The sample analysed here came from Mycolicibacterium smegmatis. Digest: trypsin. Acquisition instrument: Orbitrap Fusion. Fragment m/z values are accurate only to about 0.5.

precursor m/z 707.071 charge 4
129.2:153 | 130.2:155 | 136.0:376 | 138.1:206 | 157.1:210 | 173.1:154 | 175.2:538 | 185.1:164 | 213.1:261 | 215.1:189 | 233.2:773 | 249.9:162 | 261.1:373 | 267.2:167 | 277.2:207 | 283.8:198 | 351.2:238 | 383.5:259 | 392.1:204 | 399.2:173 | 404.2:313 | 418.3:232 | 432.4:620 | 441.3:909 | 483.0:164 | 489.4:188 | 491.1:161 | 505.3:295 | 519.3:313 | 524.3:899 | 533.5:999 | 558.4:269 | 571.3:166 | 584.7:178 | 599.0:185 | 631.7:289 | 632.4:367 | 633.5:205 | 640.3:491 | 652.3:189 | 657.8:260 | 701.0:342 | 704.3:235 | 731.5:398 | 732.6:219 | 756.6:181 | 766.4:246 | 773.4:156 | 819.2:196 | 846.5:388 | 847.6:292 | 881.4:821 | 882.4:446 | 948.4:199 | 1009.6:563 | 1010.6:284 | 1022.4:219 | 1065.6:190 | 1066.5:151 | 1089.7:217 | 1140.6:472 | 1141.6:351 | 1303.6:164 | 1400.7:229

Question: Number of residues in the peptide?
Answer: 24 residues long.

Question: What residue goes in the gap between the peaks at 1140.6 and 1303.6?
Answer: The separation is 163.0, consistent with tyrosine (Y) at residue mass 163.1.

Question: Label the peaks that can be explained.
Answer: 129.2: a_1 | 136.0: Imm-Y | 157.1: y_1-H2O | 175.2: y_1 | 233.2: b_4 2+ | 351.2: b_3 | 404.2: y_3 | 441.3: b_8 2+ | 505.3: y_8 2+ | 519.3: y_4 | 533.5: b_10 2+ | 599.0: b_11 2+ | 632.4: y_5 | 640.3: b_12-H2O 2+ | 652.3: y_10 2+ | 701.0: y_11 2+ | 704.3: b_13-H2O 2+ | 731.5: y_6 | 732.6: y_6 M+1 | 766.4: b_7 | 846.5: y_7 | 881.4: b_8 | 882.4: b_8 M+1 | 1009.6: y_8 | 1010.6: y_8 M+1 | 1140.6: y_9 | 1141.6: y_9 M+1 | 1303.6: y_10 | 1400.7: y_11

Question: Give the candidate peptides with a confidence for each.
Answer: {"RGHNEGDDPSMTQPYMYDVIDTKR": "99%"}

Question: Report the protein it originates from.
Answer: Multifunctional 2-oxoglutarate metabolism enzyme (kgd, A0R2B1), residues 745 to 768.

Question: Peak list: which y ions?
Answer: y1, y3, y4, y5, y6, y7, y8, y9, y10 and y11.